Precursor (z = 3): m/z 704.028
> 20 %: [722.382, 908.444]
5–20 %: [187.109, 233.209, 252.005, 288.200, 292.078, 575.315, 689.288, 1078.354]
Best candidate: AATIEDILDFLGEFATDIR
Confidence: about even, 60%
Precursor neutral mass: 2109.062 Da
Matched peaks: 288.20 (y2), 575.32 (y5), 722.38 (y6), 908.44 (y8)

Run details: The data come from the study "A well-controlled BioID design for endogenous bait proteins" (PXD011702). Sampled organism(s): Homo sapiens. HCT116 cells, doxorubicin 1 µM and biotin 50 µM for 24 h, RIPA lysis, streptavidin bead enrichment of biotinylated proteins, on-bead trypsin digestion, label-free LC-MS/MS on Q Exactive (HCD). The sample: strain: HCT116; material: cells; treatment: doxorubicin and biotin; dose: doxorubicin 1 µM; biotin 50 µM; time: 24 h; medium: McCoy's 5A with dialyzed FBS; extract: streptavidin enrichment of biotinylated proteins. The sample was digested using trypsin. The experiment used Q Exactive as its mass spectrometer. Processing: isotope clusters collapsed and converted to charge 1; other peaks left as measured.